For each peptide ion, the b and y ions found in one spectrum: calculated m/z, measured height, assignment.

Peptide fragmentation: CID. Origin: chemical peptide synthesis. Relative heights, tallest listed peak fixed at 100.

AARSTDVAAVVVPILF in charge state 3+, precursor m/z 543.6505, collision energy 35
- 166.086 [12] y1
- 244.135 [2] b5^2
- 279.170 [5] y2
- 299.183 [1] b3
- 351.182 [2] b7^2
- 386.215 [4] b4
- 386.701 [4] b8^2
- 392.254 [1] y3
- 422.220 [10] b9^2
- 471.754 [28] b10^2
- 487.262 [11] b5
- 489.307 [34] y4
- 521.288 [53] b11^2
- 570.822 [16] b12^2
- 588.376 [9] y5
- 602.289 [2] b6
- 619.349 [6] b13^2
- 675.891 [22] b14^2
- 687.444 [11] y6
- 701.358 [5] b7
- 732.433 [100] b15^2
- 772.395 [3] b8
- 779.454 [1] y15^2
- 786.512 [9] y7
- 843.432 [6] b9
- 857.549 [2] y8
- 928.587 [1] y9
- 942.500 [1] b10
- 1041.569 [1] b11
- 1140.637 [2] b12

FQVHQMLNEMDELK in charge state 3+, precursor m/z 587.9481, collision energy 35
- 256.634 [1] b4^2
- 260.197 [9] y2
- 276.134 [17] b2
- 318.157 [1] y5^2
- 320.664 [3] b5^2
- 375.203 [4] b3
- 382.678 [2] y6^2
- 386.184 [8] b6^2
- 389.239 [4] y3
- 439.700 [13] y7^2
- 442.726 [28] b7^2
- 496.242 [8] y8^2
- 499.747 [23] b8^2
- 504.266 [23] y4
- 512.262 [6] b4
- 561.762 [3] y9^2
- 564.269 [32] b9^2
- 625.791 [6] y10^2
- 629.789 [3] b10^2
- 635.307 [47] y5
- 640.320 [4] b5
- 687.302 [23] b11^2
- 694.321 [16] y11^2
- 743.855 [100] y12^2
- 751.824 [17] b12^2
- 764.349 [37] y6
- 771.361 [22] b6
- 807.884 [12] y13^2
- 808.366 [12] b13^2
- 878.392 [80] y7
- 884.445 [20] b7
- 991.477 [8] y8
- 998.488 [4] b8
- 1122.517 [2] y9
- 1127.530 [2] b9
- 1250.576 [2] y10
- 1258.571 [1] b10
- 1486.703 [1] y12

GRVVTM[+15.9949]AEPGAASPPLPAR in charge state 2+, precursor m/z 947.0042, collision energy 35
- 313.198 [1] b3
- 343.209 [3] y3
- 412.267 [5] b4
- 440.256 [2] y9^2
- 456.293 [2] y4
- 479.245 [1] b9^2
- 507.755 [1] b10^2
- 513.314 [2] b5
- 517.293 [3] y11^2
- 543.274 [1] b11^2
- 553.346 [3] y5
- 617.333 [1] y13^2
- 622.309 [2] b13^2
- 650.398 [20] y6
- 660.350 [4] b6
- 690.851 [2] y14^2
- 719.361 [1] b15^2
- 731.387 [4] b7
- 737.430 [9] y7
- 741.375 [1] y15^2
- 790.909 [5] y16^2
- 808.468 [11] y8
- 824.430 [3] b17^2
- 840.443 [15] y17^2
- 860.429 [42] b8
- 879.505 [4] y9
- 918.493 [11] y18^2
- 936.526 [3] y10
- 957.482 [1] b9
- 1014.504 [1] b10
- 1033.579 [100] y11
- 1085.541 [3] b11
- 1156.578 [6] b12
- 1162.621 [7] y12
- 1233.659 [9] y13
- 1243.610 [15] b13
- 1380.694 [3] y14
- 1437.715 [1] b15
- 1481.742 [4] y15
- 1550.800 [3] b16
- 1580.810 [2] y16
- 1647.852 [1] b17
- 1679.879 [4] y17
- 1718.889 [2] b18

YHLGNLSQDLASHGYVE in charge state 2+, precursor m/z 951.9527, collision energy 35
- 301.130 [12] b2
- 410.192 [1] y3
- 414.214 [11] b3
- 438.217 [1] y8^2
- 457.230 [1] b8^2
- 467.214 [1] y4
- 471.235 [1] b4
- 514.743 [1] b9^2
- 559.759 [1] y10^2
- 571.285 [1] b10^2
- 585.278 [4] b5
- 603.275 [1] y11^2
- 604.273 [7] y5
- 650.320 [1] b12^2
- 691.305 [10] y6
- 698.362 [11] b6
- 718.849 [6] b13^2
- 745.350 [1] y14^2
- 747.360 [14] b14^2
- 762.342 [8] y7
- 785.394 [3] b7
- 801.892 [1] y15^2
- 828.892 [68] b15^2
- 870.421 [10] y16^2
- 875.426 [12] y8
- 878.426 [100] b16^2
- 913.453 [4] b8
- 990.453 [6] y9
- 1028.480 [14] b9
- 1118.511 [4] y10
- 1141.564 [12] b10
- 1205.543 [19] y11
- 1212.601 [18] b11
- 1299.633 [7] b12
- 1318.627 [6] y12
- 1432.670 [4] y13
- 1436.692 [5] b13
- 1489.692 [18] y14
- 1493.713 [1] b14
- 1602.776 [24] y15
- 1656.776 [1] b15
- 1755.845 [1] b16

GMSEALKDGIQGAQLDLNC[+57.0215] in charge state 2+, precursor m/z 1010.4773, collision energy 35
- 293.091 [6] y2
- 405.144 [3] b4
- 406.175 [15] y3
- 445.208 [4] b9^2
- 476.181 [5] b5
- 521.202 [15] y4
- 589.265 [24] b6
- 594.290 [3] b12^2
- 634.286 [25] y5
- 693.838 [3] b14^2
- 716.348 [3] y13^2
- 717.360 [10] b7
- 750.380 [7] b15^2
- 762.345 [42] y6
- 772.891 [8] y14^2
- 807.893 [19] b16^2
- 808.409 [19] y15^2
- 832.387 [28] b8
- 833.382 [21] y7
- 864.435 [23] b17^2
- 889.408 [16] b9
- 890.404 [67] y8
- 916.446 [17] y17^2
- 921.457 [57] b18^2
- 981.967 [6] y18^2
- 1002.492 [35] b10
- 1018.462 [9] y9
- 1130.551 [100] b11
- 1131.546 [46] y10
- 1187.573 [16] b12
- 1188.568 [29] y11
- 1258.610 [90] b13
- 1303.595 [29] y12
- 1386.668 [50] b14
- 1431.690 [34] y13
- 1499.752 [45] b15
- 1544.774 [13] y14
- 1614.779 [30] b16
- 1615.811 [19] y15
- 1727.863 [32] b17
- 1744.853 [1] y16

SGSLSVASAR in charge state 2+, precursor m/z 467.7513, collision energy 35
- 145.061 [2] b2
- 175.119 [3] y1
- 232.093 [14] b3
- 246.156 [9] y2
- 252.150 [1] y5^2
- 295.666 [1] y6^2
- 333.188 [38] y3
- 345.177 [18] b4
- 352.208 [2] y7^2
- 395.725 [21] y8^2
- 404.225 [100] y4
- 424.235 [2] y9^2
- 432.209 [20] b5
- 503.294 [52] y5
- 531.277 [25] b6
- 590.326 [94] y6
- 602.314 [14] b7
- 689.346 [5] b8
- 703.410 [17] y7
- 760.384 [2] b9
- 790.442 [7] y8
- 847.463 [1] y9

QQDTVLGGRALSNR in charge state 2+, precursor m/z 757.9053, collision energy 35
- 257.124 [1] b2
- 289.162 [1] y2
- 372.151 [1] b3
- 376.194 [2] y3
- 387.222 [1] y7^2
- 415.733 [1] y8^2
- 472.275 [2] y9^2
- 473.199 [1] b4
- 478.251 [1] b9^2
- 489.278 [2] y4
- 521.809 [2] y10^2
- 560.315 [6] y5
- 570.312 [1] b11^2
- 572.267 [100] b5
- 572.333 [100] y11^2
- 629.847 [13] y12^2
- 670.849 [3] b13^2
- 685.352 [2] b6
- 693.876 [6] y13^2
- 716.416 [1] y6
- 742.373 [3] b7
- 773.438 [1] y7
- 799.394 [1] b8
- 830.459 [2] y8
- 943.543 [1] y9
- 955.496 [2] b9
- 1026.533 [2] b10
- 1042.612 [1] y10
- 1139.617 [2] b11
- 1143.659 [3] y11
- 1226.649 [2] b12
- 1258.686 [1] y12
- 1340.692 [5] b13
- 1386.745 [1] y13

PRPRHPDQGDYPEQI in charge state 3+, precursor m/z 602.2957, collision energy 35
- 176.111 [1] b3^2
- 254.161 [1] b2
- 260.160 [6] y2
- 322.691 [1] b5^2
- 371.217 [1] b6^2
- 389.203 [1] y3
- 428.730 [10] b7^2
- 486.256 [11] y4
- 578.784 [21] b10^2
- 644.374 [1] b5
- 649.319 [3] y5
- 660.316 [96] b11^2
- 708.842 [7] b12^2
- 727.837 [1] y12^2
- 741.427 [1] b6
- 764.346 [2] y6
- 773.363 [100] b13^2
- 837.393 [70] b14^2
- 856.454 [1] b7
- 949.426 [2] y8
- 1041.534 [1] b9
- 1156.561 [1] b10
- 1161.506 [1] y10

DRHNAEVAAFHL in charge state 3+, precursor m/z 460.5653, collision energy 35
- 132.102 [1] y1
- 136.571 [1] b2^2
- 205.101 [1] b3^2
- 208.618 [1] y3^2
- 244.137 [1] y4^2
- 262.122 [27] b4^2
- 269.161 [7] y2
- 272.135 [2] b2
- 279.655 [2] y5^2
- 297.641 [43] b5^2
- 329.190 [6] y6^2
- 362.162 [100] b6^2
- 393.711 [1] y7^2
- 409.194 [9] b3
- 411.696 [74] b7^2
- 429.229 [1] y8^2
- 447.215 [17] b8^2
- 482.733 [17] b9^2
- 486.251 [1] y9^2
- 487.266 [22] y4
- 523.237 [6] b4
- 554.780 [1] y10^2
- 556.268 [6] b10^2
- 558.303 [58] y5
- 594.274 [6] b5
- 624.797 [9] b11^2
- 632.831 [1] y11^2
- 657.372 [33] y6
- 723.317 [15] b6
- 786.414 [16] y7
- 822.385 [2] b7
- 857.452 [1] y8
- 893.422 [1] b8
- 964.460 [2] b9
- 971.495 [1] y9
- 1111.528 [1] b10

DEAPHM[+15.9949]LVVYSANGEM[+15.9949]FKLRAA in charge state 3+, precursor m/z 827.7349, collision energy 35
- 245.077 [4] b2
- 316.114 [6] b3
- 317.193 [10] y3
- 349.134 [2] b6^2
- 353.224 [5] y6^2
- 405.676 [1] b7^2
- 413.167 [5] b4
- 426.742 [8] y7^2
- 430.277 [19] y4
- 455.210 [7] b8^2
- 491.263 [5] y8^2
- 550.226 [8] b5
- 558.372 [8] y5
- 586.276 [6] b10^2
- 612.314 [15] y11^2
- 629.792 [12] b11^2
- 655.830 [10] y12^2
- 665.311 [10] b12^2
- 697.261 [17] b6
- 705.441 [27] y6
- 722.332 [3] b13^2
- 737.361 [37] y13^2
- 750.843 [21] b14^2
- 786.896 [49] y14^2
- 810.345 [100] b7
- 836.430 [12] y15^2
- 852.476 [8] y7
- 888.882 [7] b16^2
- 892.972 [21] y16^2
- 909.413 [18] b8
- 962.416 [11] b17^2
- 966.490 [38] y17^2
- 981.519 [12] y8
- 1008.482 [17] b9
- 1026.464 [13] b18^2
- 1035.019 [20] y18^2
- 1038.540 [14] y9
- 1083.006 [21] b19^2
- 1083.545 [63] y19^2
- 1119.064 [12] y20^2
- 1152.583 [15] y10
- 1171.545 [9] b10
- 1183.585 [6] y21^2
- 1196.575 [4] b21^2
- 1223.620 [5] y11
- 1258.577 [4] b11
- 1310.652 [7] y12
- 1329.614 [3] b12
- 1443.657 [2] b13
- 1473.715 [2] y13
- 1500.679 [1] b14
- 1572.784 [1] y14
- 1629.721 [1] b15
- 1671.852 [1] y15
- 1776.757 [1] b16
- 1784.936 [1] y16
- 1923.825 [1] b17

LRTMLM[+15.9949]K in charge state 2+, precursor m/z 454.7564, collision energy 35
- 147.113 [24] y1
- 251.644 [1] b4^2
- 270.192 [11] b2
- 294.148 [29] y2
- 308.186 [4] b5^2
- 320.164 [1] y5^2
- 371.240 [4] b3
- 381.704 [15] b6^2
- 398.214 [5] y6^2
- 407.232 [9] y3
- 502.281 [21] b4
- 538.273 [2] y4
- 615.365 [100] b5
- 639.320 [19] y5
- 762.400 [95] b6
- 795.422 [1] y6

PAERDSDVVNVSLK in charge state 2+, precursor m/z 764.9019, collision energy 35
- 260.197 [15] y2
- 298.140 [3] b3
- 347.229 [56] y3
- 386.167 [8] b7^2
- 435.701 [16] b8^2
- 437.256 [9] y8^2
- 446.297 [26] y4
- 454.241 [16] b4
- 485.235 [11] b9^2
- 538.285 [6] y10^2
- 542.257 [59] b10^2
- 560.340 [42] y5
- 569.268 [46] b5
- 591.791 [19] b11^2
- 616.336 [29] y11^2
- 635.307 [25] b12^2
- 656.300 [15] b6
- 659.409 [24] y6
- 680.857 [10] y12^2
- 691.849 [8] b13^2
- 716.376 [12] y13^2
- 758.477 [80] y7
- 771.327 [72] b7
- 870.395 [61] b8
- 873.504 [7] y8
- 960.536 [25] y9
- 969.464 [100] b9
- 1075.563 [13] y10
- 1083.506 [60] b10
- 1182.575 [67] b11
- 1231.664 [3] y11
- 1269.607 [33] b12
- 1360.707 [1] y12
- 1382.691 [47] b13
- 1431.744 [1] y13

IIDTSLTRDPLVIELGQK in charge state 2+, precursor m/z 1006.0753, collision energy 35
- 332.193 [10] y3
- 342.202 [2] b3
- 443.250 [1] b4
- 445.277 [27] y4
- 508.275 [1] b9^2
- 530.282 [2] b5
- 556.322 [12] y10^2
- 556.801 [12] b10^2
- 574.320 [31] y5
- 613.343 [6] b11^2
- 634.372 [2] y11^2
- 643.366 [1] b6
- 662.877 [12] b12^2
- 687.404 [42] y6
- 719.419 [5] b13^2
- 741.438 [3] y13^2
- 744.414 [5] b7
- 783.940 [9] b14^2
- 784.954 [7] y14^2
- 786.472 [12] y7
- 835.478 [100] y15^2
- 840.483 [2] b15^2
- 892.991 [9] y16^2
- 899.556 [4] y8
- 900.515 [22] b8
- 933.023 [4] b17^2
- 949.533 [8] y17^2
- 996.609 [93] y9
- 1015.542 [93] b9
- 1111.636 [13] y10
- 1112.595 [10] b10
- 1225.679 [26] b11
- 1267.737 [5] y11
- 1324.747 [70] b12
- 1368.785 [6] y12
- 1437.831 [57] b13
- 1481.869 [4] y13
- 1566.874 [46] b14
- 1568.901 [18] y14
- 1669.948 [1] y15
- 1679.958 [28] b15
- 1736.979 [14] b16
- 1784.975 [2] y16
- 1865.038 [8] b17
- 1898.059 [1] y17

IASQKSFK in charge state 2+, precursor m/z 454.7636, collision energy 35
- 147.113 [10] y1
- 185.128 [23] b2
- 255.158 [2] y4^2
- 272.160 [6] b3
- 294.181 [6] y2
- 308.177 [2] b6^2
- 319.187 [1] y5^2
- 362.703 [75] y6^2
- 381.213 [30] y3
- 398.222 [60] y7^2
- 400.219 [6] b4
- 509.308 [11] y4
- 528.314 [8] b5
- 615.346 [6] b6
- 637.367 [12] y5
- 724.399 [100] y6
- 762.414 [16] b7
- 795.436 [26] y7